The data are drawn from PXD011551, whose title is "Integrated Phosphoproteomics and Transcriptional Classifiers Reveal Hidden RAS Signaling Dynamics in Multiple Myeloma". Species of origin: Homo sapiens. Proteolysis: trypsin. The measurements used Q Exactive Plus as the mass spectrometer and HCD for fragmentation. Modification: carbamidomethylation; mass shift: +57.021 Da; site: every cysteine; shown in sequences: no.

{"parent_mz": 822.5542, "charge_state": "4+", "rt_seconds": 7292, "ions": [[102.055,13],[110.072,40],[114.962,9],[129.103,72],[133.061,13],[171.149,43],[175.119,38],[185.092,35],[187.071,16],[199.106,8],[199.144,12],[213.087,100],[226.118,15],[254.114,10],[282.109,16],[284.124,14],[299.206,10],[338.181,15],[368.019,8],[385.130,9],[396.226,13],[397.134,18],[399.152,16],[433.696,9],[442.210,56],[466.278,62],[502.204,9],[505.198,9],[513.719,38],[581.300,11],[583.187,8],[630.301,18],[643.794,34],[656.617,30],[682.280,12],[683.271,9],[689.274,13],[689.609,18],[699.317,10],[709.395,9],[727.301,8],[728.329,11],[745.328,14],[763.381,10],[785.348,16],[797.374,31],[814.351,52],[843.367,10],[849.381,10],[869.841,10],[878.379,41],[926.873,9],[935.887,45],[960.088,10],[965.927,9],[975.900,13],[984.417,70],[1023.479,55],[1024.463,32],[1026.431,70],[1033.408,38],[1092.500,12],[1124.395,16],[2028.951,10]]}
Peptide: KGLNGCDS[Phospho]PDPDADDS[Phospho]VGHS[Phospho]PESEDKYR - 98%
Elemental formula: C123H190N37O61P3S; Theoretical neutral mass: 3286.1836 Da; Precursor mass error: +1.2 ppm; Explained intensity: 41%; Bonds covered: 11 of 27; Protein match: Myocyte-specific enhancer factor 2C (MEF2C, Q06413); Location: 91-118; Taxon: Homo sapiens; Observed mass: 3286.188 Da
Peaks accounted for: 1026.431 b10-H3PO4+ | 466.278 y3+ | 1023.479 y8+ | 814.351 b8-H3PO4+ | 110.072 Imm-H | 175.119 y1+ | 513.719 b10-H3PO4++ | 1033.408 y18-H3PO4++ | 643.794 y11-H3PO4++ | 797.374 y6+ | 630.301 b6+ | 1124.395 b10+ | 399.152 int(DPDA) | 338.181 y2+ | 284.124 int(PDA) | 745.328 b7+ | 102.055 Imm-E | 396.226 b4-NH3+ | 1092.500 y9-H3PO4+ | 581.300 y4+ | 299.206 b3+ | 505.198 b9++